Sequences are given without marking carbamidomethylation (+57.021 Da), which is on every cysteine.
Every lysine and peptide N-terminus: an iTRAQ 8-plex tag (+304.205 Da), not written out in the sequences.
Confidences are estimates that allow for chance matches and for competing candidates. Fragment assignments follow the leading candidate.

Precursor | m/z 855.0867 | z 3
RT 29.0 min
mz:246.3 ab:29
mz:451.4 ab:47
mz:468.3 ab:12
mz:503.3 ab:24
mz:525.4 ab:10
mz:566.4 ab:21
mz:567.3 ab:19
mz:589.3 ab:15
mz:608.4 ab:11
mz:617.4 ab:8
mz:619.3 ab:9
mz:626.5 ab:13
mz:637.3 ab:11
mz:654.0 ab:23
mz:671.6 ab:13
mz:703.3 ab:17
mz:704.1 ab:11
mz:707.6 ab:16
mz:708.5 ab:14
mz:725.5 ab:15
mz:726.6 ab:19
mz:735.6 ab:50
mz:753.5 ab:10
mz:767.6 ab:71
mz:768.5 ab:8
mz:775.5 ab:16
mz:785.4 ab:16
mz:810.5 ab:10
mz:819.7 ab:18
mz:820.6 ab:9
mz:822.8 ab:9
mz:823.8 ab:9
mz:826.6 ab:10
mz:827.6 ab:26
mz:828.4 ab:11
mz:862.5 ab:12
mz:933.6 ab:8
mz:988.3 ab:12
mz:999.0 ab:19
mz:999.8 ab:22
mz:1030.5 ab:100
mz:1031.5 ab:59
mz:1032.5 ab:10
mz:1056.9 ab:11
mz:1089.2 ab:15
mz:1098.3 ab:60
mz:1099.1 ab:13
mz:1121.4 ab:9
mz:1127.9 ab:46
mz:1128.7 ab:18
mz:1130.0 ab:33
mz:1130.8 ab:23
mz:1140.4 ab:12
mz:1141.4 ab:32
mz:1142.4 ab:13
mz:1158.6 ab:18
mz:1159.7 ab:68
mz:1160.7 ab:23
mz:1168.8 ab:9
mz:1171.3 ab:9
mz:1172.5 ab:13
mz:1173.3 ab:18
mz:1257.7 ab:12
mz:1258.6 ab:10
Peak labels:
mz,ion
246.3,y(2)
589.3,y(6)
654.0,b(5)^2
767.6,b(7)^2
775.5,y(8)
862.5,y(9)
933.6,y(10)
988.3,b(12)^2
999.0,y(16)^2
1030.5,y(11)
1031.5,y(11) M+1
1056.9,y(17)^2
1158.6,y(12)
1159.7,b(16)^2
1257.7,y(13)
1258.6,y(13) M+1
Leading candidate: M[+15.9949]DCFKVQPASGENGGDAR [confident, 99%]
Modifications: oxidation on M1 | Elemental formula: C92[13C]14H171N31[15N]2O36S2 | Calculated mass: 2562.2416 Da | Error: -1.3 ppm | Bonds covered: 10 of 17 | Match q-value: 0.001 | Protein match: Oxysterol-binding protein (Osbp, D4A9D8) | Residues: 648-665 | Measured neutral mass: 2562.238 Da | Order taken from the database: C3-K5, G11-E12, N13-D16, A17-R18

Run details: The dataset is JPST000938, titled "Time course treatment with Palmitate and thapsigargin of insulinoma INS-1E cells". Derived from Rattus rattus. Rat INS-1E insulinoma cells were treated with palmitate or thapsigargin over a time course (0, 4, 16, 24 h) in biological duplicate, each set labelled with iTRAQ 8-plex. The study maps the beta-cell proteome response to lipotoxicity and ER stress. Recorded for this sample: material: INS-1E insulinoma cells; strain: INS-1E. Peptides were generated by digestion with trypsin. Precursors were fragmented using CID; instrument: LTQ Orbitrap Velos. Fragment tolerance: 0.5 m/z.